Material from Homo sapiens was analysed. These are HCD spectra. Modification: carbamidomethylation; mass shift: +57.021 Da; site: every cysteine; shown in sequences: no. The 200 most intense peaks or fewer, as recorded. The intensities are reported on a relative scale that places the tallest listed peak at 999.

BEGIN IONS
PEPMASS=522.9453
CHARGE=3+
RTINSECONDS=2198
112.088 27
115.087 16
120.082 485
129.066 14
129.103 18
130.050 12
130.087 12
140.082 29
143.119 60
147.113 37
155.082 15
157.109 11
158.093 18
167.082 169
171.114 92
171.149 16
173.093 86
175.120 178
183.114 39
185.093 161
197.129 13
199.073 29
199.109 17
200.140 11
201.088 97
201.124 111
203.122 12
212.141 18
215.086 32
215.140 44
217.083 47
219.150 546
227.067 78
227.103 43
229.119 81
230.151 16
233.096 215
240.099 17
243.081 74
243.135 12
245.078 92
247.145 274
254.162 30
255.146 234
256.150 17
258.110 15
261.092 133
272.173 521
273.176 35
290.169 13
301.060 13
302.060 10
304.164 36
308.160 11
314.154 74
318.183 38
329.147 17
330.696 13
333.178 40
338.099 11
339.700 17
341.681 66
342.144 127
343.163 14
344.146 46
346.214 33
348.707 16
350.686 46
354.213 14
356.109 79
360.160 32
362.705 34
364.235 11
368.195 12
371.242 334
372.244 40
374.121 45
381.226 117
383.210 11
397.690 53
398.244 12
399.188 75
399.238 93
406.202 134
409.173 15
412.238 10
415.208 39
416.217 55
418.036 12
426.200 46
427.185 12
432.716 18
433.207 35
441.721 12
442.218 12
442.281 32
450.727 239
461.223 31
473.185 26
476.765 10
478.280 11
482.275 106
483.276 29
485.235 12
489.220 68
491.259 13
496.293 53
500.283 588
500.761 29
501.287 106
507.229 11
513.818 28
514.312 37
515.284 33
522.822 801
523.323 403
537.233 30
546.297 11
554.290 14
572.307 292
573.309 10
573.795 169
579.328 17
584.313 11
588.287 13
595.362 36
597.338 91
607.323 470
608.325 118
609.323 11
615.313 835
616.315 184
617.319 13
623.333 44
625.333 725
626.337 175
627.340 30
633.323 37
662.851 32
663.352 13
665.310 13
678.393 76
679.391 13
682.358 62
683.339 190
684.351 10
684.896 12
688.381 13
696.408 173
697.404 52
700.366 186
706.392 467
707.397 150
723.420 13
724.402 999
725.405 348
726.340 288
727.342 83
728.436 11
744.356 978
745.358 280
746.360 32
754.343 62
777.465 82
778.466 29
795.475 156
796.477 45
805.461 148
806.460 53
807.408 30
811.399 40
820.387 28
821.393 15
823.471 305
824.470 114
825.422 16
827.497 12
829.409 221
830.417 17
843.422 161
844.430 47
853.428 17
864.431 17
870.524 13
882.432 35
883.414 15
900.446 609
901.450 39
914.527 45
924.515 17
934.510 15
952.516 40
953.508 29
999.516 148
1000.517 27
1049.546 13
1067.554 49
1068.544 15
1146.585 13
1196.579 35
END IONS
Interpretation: ELRPEVVEDEVPR - 0.99
Precursor mass error: +5.8 ppm
Matched intensity: 56%
Bonds covered: 11 of 12
Protein: SH3 domain-binding protein 5-like (SH3BP5L, Q7L8J4)
Position in protein: 17-29
Species: Homo sapiens
Peak identities: 112.088 Imm-R-NH3, 157.109 y1-H2O, 158.093 y1-NH3, 175.120 y1, 197.129 internal VP, 199.109 internal PE-CO, 201.124 internal EV-CO, 215.140 a2, 217.083 internal ED-CO, 227.067 internal ED-H2O, 227.103 internal PE, 229.119 internal EV, 243.135 b2, 245.078 internal ED, 254.162 y2-H2O, 255.146 y2-NH3, 256.150 y2-NH3+i, 272.173 y2, 273.176 y2+i, 304.164 b5-H2O²⁺, 308.160 y5²⁺, 344.146 internal VED, 354.213 y3-NH3, 356.109 internal EDE-H2O, 362.705 b6²⁺, 371.242 y3, 372.244 y3+i, 374.121 internal EDE, 381.226 b3-H2O, 399.238 b3, 412.238 b7²⁺, 476.765 b8²⁺, 478.280 b4-H2O, 482.275 y4-H2O, 483.276 y4-H2O+i, 496.293 b4, 500.283 y4, 501.287 y4+i, 597.338 a5, 607.323 b5-H2O, 608.325 b5-H2O+i, 609.323 b5-H2O+2i, 615.313 y5, 616.315 y5+i, 617.319 y5+2i, 625.333 b5, 626.337 b5+i, 627.340 b5+2i, 662.851 y11²⁺, 663.352 y11²⁺+i, 696.408 a6, 706.392 b6-H2O, 707.397 b6-H2O+i, 724.402 b6, 725.405 b6+i, 726.340 y6-H2O, 727.342 y6-H2O+i, 744.356 y6, 745.358 y6+i, 746.360 y6+2i, 795.475 a7, 796.477 a7+i, 805.461 b7-H2O, 806.460 b7-H2O+i, 823.471 b7, 824.470 b7+i, 843.422 y7, 844.430 y7+i, 924.515 a8, 934.510 b8-H2O, 952.516 b8, 1196.579 b10